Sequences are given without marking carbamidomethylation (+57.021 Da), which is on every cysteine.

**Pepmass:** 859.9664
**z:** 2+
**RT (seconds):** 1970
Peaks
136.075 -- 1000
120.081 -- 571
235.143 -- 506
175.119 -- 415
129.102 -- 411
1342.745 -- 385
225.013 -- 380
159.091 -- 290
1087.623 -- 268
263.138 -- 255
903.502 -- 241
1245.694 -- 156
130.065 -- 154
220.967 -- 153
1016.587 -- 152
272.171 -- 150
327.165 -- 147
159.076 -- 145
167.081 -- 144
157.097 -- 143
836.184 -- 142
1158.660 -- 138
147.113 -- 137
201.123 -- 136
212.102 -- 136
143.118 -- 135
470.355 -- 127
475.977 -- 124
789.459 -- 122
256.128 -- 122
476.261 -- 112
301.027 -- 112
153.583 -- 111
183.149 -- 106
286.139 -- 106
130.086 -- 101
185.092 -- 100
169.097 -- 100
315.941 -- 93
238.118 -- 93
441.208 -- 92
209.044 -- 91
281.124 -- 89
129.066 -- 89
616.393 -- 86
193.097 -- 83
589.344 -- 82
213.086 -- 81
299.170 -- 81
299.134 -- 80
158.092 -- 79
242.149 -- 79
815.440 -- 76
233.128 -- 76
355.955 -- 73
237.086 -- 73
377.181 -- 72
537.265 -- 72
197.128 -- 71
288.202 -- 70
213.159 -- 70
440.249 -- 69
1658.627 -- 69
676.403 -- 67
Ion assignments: 175.119 y1; 476.261 y3; 589.344 y4; 789.459 y6; 903.502 y7; 1016.587 y8; 1087.623 y9; 1158.660 y10; 1245.694 y11; 263.138 b2; 377.181 b3; 1342.745 b13; 158.092 y1-NH3; 235.143 a2; 157.097 PS-CO internal; 159.076 SA internal; 167.081 PS-H2O internal; 185.092 PS internal; 201.123 SL internal; 212.102 NP internal; 213.159 LV internal; 238.118 PSA-H2O internal; 256.128 PSA internal; 281.124 NPS-H2O internal; 299.134 NPS internal; 299.170 AIN internal; 327.165 PSAA internal; 440.249 PSAAI internal; 136.075 Y immonium; 159.091 W immonium
Plausible peptides: {"YVNPSAAINSLLVW(+15.99)R": "fair"}
Precursor neutral mass: 1717.918 Da

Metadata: The study's record names Candidatus Kuenenia stuttgartensis and Candidatus Brocadia sapporoensis. The sample: material: enrichment culture biomass. Enzymatic digestion was performed using trypsin. MS/MS on Q Exactive, fragmentation by HCD.